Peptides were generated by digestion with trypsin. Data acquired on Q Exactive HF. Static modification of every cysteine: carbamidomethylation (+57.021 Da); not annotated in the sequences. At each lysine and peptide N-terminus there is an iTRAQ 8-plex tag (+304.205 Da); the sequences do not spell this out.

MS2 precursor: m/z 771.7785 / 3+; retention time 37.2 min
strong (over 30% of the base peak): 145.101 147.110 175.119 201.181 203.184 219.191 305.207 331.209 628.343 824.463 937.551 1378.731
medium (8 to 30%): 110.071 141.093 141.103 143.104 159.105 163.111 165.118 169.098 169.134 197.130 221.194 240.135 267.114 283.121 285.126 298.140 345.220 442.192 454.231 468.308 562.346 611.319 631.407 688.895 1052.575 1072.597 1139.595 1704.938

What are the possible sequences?
PTKPAASDLPVPAEGVR
Probability: 0.99
Close rivals: -

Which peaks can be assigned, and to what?
141.103 = int(PA-CO), 169.098 = int(PA), 169.134 = int(PV-CO), 175.119 = y1, 197.130 = int(PV), 240.135 = int(PAA), 298.140 = int(PAE), 331.209 = y3, 442.192 = int(PAASD), 454.231 = int(PAEGV), 468.308 = b3++, 611.319 = y6-NH3, 628.343 = y6, 631.407 = int(TKP), 688.895 = b8++, 824.463 = y8, 937.551 = y9, 1052.575 = y10, 1139.595 = y11, 1378.731 = y14

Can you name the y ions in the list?
y1, y3, y6, y8, y9, y10, y11 and y14.

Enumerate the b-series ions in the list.
b3 and b8.